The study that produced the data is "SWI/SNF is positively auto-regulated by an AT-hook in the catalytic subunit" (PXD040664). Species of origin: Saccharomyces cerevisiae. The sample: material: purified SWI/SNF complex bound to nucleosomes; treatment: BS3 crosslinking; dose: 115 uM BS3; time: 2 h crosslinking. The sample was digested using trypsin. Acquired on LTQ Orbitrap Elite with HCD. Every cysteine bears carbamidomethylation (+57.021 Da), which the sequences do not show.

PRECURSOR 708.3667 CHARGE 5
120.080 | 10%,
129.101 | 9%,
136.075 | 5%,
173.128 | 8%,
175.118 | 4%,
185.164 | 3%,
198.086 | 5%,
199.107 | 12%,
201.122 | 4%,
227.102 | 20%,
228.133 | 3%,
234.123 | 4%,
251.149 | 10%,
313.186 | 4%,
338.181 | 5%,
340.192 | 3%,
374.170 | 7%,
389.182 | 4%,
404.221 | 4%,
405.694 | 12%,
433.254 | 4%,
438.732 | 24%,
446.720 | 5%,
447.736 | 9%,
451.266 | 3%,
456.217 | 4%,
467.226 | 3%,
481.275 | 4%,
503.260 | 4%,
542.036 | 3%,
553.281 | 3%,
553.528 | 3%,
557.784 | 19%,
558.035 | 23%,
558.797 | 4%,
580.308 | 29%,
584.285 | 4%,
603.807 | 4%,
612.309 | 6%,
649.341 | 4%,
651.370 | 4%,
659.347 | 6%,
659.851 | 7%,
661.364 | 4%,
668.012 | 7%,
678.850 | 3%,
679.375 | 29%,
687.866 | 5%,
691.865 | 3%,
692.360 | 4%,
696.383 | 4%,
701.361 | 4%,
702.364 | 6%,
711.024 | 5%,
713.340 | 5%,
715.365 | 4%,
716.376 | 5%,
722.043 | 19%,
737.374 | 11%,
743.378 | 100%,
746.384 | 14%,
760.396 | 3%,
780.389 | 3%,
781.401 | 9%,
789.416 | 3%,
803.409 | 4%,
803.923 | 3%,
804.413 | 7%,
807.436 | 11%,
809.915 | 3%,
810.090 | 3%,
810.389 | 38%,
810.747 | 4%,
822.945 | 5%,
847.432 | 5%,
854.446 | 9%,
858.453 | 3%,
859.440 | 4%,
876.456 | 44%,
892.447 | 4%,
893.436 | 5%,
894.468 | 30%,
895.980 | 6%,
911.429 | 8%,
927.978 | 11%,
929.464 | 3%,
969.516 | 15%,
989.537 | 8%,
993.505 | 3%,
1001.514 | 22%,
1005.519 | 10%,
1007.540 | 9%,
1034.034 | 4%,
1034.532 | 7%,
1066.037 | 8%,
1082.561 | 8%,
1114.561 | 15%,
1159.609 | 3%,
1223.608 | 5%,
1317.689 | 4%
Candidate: IHSIEVQSLPEFFTNRIPSKTPEVYMRYR
How sure: 90%
Competing matches: none close
Modifications: none; Formula: C161H249N43O45S; Matched intensity: 30%; Cleavages seen: 10 of 28; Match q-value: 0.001; Protein match: SWI/SNF complex subunit SWI3 (SWI3, P32591); Protein positions: 319-347; Species: Saccharomyces cerevisiae; Order not fixed by the main ion series: I1-H2, P10-P18, S19-Y28
Fragment assignments:
immonium F: 120.080
immonium Y: 136.075
y1: 175.118
b2: 251.149
int PSK: 313.186
b3: 338.181
b6²⁺: 340.192
int PEF: 374.170
b7²⁺: 404.221
b4-H2O: 433.254
b8-H2O²⁺: 438.732
b8²⁺: 447.736
b4: 451.266
int HSIE: 467.226
b5: 580.308
b6-H2O: 661.364
b6: 679.375
y11²⁺: 715.365
b7-H2O: 789.416
b7: 807.436
b8-H2O: 876.456
b8: 894.468
b9-H2O: 989.537
b9: 1007.540
b23-NH3²⁺: 1317.689